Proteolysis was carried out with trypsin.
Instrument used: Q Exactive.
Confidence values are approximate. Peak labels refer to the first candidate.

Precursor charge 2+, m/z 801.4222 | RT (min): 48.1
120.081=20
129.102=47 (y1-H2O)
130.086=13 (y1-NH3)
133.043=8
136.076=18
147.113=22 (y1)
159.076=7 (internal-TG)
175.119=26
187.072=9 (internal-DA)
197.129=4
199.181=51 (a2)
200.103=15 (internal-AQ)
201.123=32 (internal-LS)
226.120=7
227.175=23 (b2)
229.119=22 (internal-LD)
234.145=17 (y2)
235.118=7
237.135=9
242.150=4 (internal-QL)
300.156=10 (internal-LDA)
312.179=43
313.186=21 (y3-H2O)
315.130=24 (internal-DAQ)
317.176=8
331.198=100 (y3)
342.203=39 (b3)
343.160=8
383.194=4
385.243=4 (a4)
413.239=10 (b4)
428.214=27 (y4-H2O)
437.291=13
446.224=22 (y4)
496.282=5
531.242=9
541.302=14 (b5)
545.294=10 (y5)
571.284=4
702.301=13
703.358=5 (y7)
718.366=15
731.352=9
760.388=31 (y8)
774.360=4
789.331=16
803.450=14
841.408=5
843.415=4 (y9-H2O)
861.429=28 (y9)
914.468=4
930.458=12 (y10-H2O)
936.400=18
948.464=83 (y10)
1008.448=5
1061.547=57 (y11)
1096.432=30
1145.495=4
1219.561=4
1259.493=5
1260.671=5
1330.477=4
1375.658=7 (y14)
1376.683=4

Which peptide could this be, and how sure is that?
LLDAQLSTGGTVDPSK
P(correct): 99%